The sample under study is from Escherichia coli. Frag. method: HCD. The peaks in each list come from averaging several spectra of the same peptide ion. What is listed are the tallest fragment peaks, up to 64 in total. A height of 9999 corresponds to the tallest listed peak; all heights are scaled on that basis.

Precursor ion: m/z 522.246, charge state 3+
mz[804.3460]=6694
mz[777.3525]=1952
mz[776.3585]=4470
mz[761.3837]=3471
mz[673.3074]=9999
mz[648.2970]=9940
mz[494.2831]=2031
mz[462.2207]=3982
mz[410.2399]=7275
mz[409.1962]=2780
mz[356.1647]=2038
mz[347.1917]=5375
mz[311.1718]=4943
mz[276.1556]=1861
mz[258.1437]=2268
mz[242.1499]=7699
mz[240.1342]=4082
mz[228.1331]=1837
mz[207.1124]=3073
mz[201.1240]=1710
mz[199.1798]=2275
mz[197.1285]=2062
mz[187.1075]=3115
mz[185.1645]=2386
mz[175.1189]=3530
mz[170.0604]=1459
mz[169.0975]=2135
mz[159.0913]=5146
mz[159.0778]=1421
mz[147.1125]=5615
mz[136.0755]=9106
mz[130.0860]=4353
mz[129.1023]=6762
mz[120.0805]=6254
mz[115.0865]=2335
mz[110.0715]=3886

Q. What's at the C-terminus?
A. Lysine [K].

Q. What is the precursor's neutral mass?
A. Neutral mass = 3 × (m/z − 1.00728) = 1563.716 Da.

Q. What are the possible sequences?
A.
  C[Carbamidomethyl]RIGAN[Deamidated]MIWDAEK (confidence 0.99)

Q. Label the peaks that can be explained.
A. {"129.1023": "y1-H2O", "130.0860": "y1-NH3", "147.1125": "y1", "159.0913": "imm. W", "242.1499": "IGA internal", "258.1437": "y2-H2O", "276.1556": "y2", "347.1917": "y3", "462.2207": "y4", "648.2970": "y5", "673.3074": "b6", "761.3837": "y6", "776.3585": "a7", "777.3525": "a7 13C", "804.3460": "b7"}

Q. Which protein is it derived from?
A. Cysteine synthase A (cysK, P0ABK5), residues 43 to 55.

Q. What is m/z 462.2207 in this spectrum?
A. The annotation at m/z 462.2207 is y4, which stands for the last 4 residues (DAEK), charge 1+.